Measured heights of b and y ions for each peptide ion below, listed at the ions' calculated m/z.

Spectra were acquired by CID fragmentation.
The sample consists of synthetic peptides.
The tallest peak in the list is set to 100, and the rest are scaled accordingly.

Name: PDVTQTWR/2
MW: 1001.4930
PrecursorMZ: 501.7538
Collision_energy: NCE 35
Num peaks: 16
175.119 5 y1
213.087 63 b2
295.656 1 y4(2+)
312.155 30 b3
346.180 1 y5(2+)
361.198 15 y2
413.203 11 b4
453.227 1 y7(2+)
462.246 31 y3
541.262 7 b5
590.305 38 y4
642.309 3 b6
691.352 100 y5
790.421 72 y6
828.389 2 b7
905.448 32 y7

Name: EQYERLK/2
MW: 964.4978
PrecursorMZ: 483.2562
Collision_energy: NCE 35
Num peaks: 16
147.113 16 y1
258.108 25 b2
260.197 20 y2
273.174 2 y4(2+)
353.661 6 b5(2+)
354.706 19 y5(2+)
410.203 41 b6(2+)
416.298 48 y3
418.735 47 y6(2+)
421.172 9 b3
545.341 45 y4
550.214 5 b4
706.315 17 b5
708.404 100 y5
819.400 41 b6
836.462 11 y6

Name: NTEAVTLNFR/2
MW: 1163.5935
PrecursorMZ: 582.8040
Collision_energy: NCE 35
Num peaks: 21
175.119 2 y1
216.098 21 b2
322.187 13 y2
325.685 1 y5(2+)
345.140 10 b3
375.219 1 y6(2+)
416.178 25 b4
436.230 41 y3
475.259 2 y8(2+)
515.246 40 b5
525.783 11 y9(2+)
549.314 29 y4
616.294 13 b6
650.362 100 y5
729.378 14 b7
749.430 59 y6
820.468 59 y7
843.421 7 b8
949.510 38 y8
990.489 3 b9
1050.558 1 y9

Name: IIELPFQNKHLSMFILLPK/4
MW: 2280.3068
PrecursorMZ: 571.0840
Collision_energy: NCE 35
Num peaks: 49
179.128 1 y3(2+)
227.175 38 b2
244.166 6 y2
292.213 1 y5(2+)
356.218 6 b3
357.250 7 y3
365.747 3 y6(2+)
400.239 1 y10(3+)
407.564 1 b10(3+)
445.259 2 b11(3+)
469.302 4 b4
470.334 13 y4
474.270 6 b12(3+)
474.783 6 y8(2+)
480.951 1 y12(3+)
517.950 4 b13(3+)
523.638 1 y13(3+)
531.325 4 y9(2+)
566.355 1 b5
583.418 6 y5
599.854 2 y10(2+)
610.843 3 b10(2+)
642.362 18 b16(3+)
642.706 18 y16(3+)
663.902 5 y11(2+)
667.385 3 b11(2+)
680.057 100 b17(3+)
710.901 4 b12(2+)
712.408 2 b18(3+)
713.423 2 b6
720.923 4 y12(2+)
723.415 36 y18(3+)
730.486 9 y6
776.421 5 b13(2+)
784.953 2 y13(2+)
841.482 3 b7
849.955 18 b14(2+)
858.487 2 y14(2+)
861.527 5 y7
906.497 20 b15(2+)
907.013 20 y15(2+)
948.559 7 y8
955.525 1 b8
963.555 5 y16(2+)
1019.582 1 b17(2+)
1061.643 1 y9
1083.620 1 b9
1084.619 1 y18(2+)
1198.702 1 y10

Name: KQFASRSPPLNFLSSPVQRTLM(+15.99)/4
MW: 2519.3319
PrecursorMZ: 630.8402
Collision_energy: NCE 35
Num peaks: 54
238.137 1 b4(2+)
240.138 1 b6(3+)
257.161 1 b2
269.149 1 b7(3+)
279.137 8 y2
332.676 2 y5(2+)
359.703 1 b6(2+)
380.185 3 y3
382.210 1 y6(2+)
403.219 1 b7(2+)
404.229 1 b3
409.560 2 b11(3+)
430.737 50 y7(2+)
458.582 22 b12(3+)
474.253 15 y8(2+)
496.277 51 b13(3+)
500.272 10 b9(2+)
517.769 19 y9(2+)
525.288 21 b14(3+)
536.286 15 y4
554.298 4 b15(3+)
556.814 9 b10(2+)
562.298 1 b5
586.649 12 b16(3+)
613.836 37 b11(2+)
619.672 11 b17(3+)
662.358 10 b18(3+)
664.345 39 y5
682.698 1 y18(3+)
687.370 42 b12(2+)
706.377 1 y19(3+)
714.392 15 b19(3+)
718.399 1 b6
743.912 47 b13(2+)
748.075 34 b20(3+)
755.400 2 y20(3+)
763.413 8 y6
787.428 67 b14(2+)
805.432 2 b7
830.944 100 b15(2+)
858.461 1 y15(2+)
860.466 51 y7
879.470 1 b16(2+)
902.484 1 b8
929.005 4 b17(2+)
947.498 7 y8
993.034 1 b18(2+)
999.537 5 b9
1023.544 1 y18(2+)
1034.530 15 y9
1112.621 1 b10
1121.608 1 b20(2+)
1132.596 2 y20(2+)
1147.614 1 y10

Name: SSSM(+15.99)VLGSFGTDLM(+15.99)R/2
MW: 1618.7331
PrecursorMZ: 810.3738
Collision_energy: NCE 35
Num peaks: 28
262.103 1 b3
322.154 4 y2
409.139 3 b4
428.205 1 y7(2+)
435.238 7 y3
500.232 1 y9(2+)
508.207 13 b5
550.265 14 y4
621.291 19 b6
651.313 12 y5
678.313 8 b7
679.826 5 y12(2+)
708.334 52 y6
723.342 11 y13(2+)
765.345 10 b8
855.403 34 y7
912.413 14 b9
942.435 27 y8
969.435 4 b10
999.456 100 y9
1070.482 4 b11
1112.541 47 y10
1185.509 6 b12
1211.609 9 y11
1298.593 4 b13
1358.644 1 y12
1445.629 6 b14
1445.676 6 y13

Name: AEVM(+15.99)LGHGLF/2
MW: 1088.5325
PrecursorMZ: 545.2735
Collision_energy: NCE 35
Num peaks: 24
166.086 22 y1
201.087 12 b2
279.170 1 y2
300.155 6 b3
322.182 1 y6(2+)
336.192 1 y3
377.681 1 b7(2+)
395.699 1 y7(2+)
406.192 2 b8(2+)
445.234 44 y8(2+)
447.191 9 b4
462.734 69 b9(2+)
473.251 5 y4
509.755 2 y9(2+)
530.272 22 y5
560.275 7 b5
617.296 2 b6
643.356 15 y6
754.355 6 b7
790.392 21 y7
811.377 4 b8
889.460 23 y8
924.461 100 b9
1018.503 1 y9

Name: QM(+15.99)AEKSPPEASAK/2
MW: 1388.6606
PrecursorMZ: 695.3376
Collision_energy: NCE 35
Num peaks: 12
218.150 5 y2
276.101 8 b2
376.219 46 y4
602.314 13 y6
622.285 43 b12(2+)
699.367 32 y7
786.399 100 y8
914.494 34 y9
1014.456 10 b9
1043.537 6 y10
1114.574 14 y11
1243.562 9 b12

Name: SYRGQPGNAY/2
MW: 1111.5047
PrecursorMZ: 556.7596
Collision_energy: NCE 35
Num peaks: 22
182.081 5 y1
251.103 1 b2
253.118 7 y2
345.172 1 b6(2+)
367.161 1 y3
373.683 2 b7(2+)
407.204 3 b3
424.183 1 y4
430.704 5 b8(2+)
431.712 1 y8(2+)
464.225 2 b4
466.223 100 b9(2+)
521.235 63 y5
592.284 73 b5
649.294 1 y6
689.337 1 b6
706.315 2 y7
746.358 4 b7
860.401 12 b8
862.417 2 y8
931.438 7 b9
1025.480 1 y9

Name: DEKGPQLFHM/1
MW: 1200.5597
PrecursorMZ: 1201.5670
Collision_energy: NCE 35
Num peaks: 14
373.172 1 b3
430.193 1 b4
434.186 2 y3
527.246 1 b5
547.270 4 y4
655.305 4 b6
675.328 1 y5
768.389 13 b7
772.381 21 y6
829.403 56 y7
915.457 34 b8
957.497 50 y8
1052.516 100 b9
1086.540 75 y9

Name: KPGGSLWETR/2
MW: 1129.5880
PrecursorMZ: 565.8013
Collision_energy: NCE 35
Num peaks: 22
175.119 4 y1
214.119 1 b5(2+)
226.155 9 b2
276.167 63 y2
283.176 1 b3
340.198 1 b4
396.206 1 y6(2+)
405.209 4 y3
427.230 2 b5
428.222 1 b8(2+)
453.227 1 y8(2+)
501.754 100 y9(2+)
540.314 4 b6
591.289 13 y4
704.373 8 y5
726.393 3 b7
791.405 5 y6
848.426 16 y7
855.436 58 b8
905.448 53 y8
956.484 5 b9
1002.500 84 y9